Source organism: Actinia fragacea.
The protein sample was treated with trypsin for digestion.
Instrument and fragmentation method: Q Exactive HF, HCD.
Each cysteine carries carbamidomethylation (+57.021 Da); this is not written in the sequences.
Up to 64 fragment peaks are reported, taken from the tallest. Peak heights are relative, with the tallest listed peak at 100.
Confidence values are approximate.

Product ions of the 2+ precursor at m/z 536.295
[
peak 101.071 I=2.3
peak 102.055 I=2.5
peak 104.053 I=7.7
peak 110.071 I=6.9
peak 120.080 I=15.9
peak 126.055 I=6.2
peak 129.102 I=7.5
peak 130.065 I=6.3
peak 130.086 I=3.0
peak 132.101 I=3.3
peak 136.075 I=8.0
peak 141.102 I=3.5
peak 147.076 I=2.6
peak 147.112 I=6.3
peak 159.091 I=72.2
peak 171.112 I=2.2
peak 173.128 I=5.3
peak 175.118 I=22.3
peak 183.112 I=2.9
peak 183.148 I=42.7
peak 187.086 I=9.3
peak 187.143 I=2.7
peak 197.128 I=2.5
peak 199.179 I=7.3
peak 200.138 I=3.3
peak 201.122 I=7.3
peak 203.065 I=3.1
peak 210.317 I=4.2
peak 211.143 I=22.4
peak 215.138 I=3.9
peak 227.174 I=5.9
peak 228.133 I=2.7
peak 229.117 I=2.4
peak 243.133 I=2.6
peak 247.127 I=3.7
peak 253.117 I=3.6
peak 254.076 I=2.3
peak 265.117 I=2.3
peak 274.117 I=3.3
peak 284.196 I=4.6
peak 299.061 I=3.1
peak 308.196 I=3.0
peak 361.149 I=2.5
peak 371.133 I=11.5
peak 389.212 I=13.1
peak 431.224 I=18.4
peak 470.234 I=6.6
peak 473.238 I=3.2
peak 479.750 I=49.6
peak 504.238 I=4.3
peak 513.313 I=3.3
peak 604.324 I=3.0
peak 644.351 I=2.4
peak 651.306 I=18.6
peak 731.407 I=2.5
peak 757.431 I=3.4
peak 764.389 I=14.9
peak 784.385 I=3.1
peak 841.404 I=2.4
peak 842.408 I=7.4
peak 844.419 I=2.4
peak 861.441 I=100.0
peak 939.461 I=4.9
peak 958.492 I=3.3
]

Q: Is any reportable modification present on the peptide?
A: No, nothing to report.

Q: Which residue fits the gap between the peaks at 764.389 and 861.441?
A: Observed difference: 97.052. Matching residue: proline (P). Residue mass: 97.053.

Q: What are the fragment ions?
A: 175.12 = y1; 389.21 = y3; 504.24 = y4; 651.31 = y5; 764.39 = y6; 861.44 = y7; 431.22 = y7^2; 958.49 = y8; 479.75 = y8^2; 211.14 = b2; 308.20 = b3; 844.42 = y7-NH3; 183.15 = a2; 473.24 = int(PLFD); 120.08 = imm(F)

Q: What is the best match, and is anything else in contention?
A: LPPLFDVDR, 99%

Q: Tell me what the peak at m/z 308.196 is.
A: That's b3 at m/z 308.196, in other words the first 3 residues (LPP), charge 1+.

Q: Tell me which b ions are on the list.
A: b2 and b3.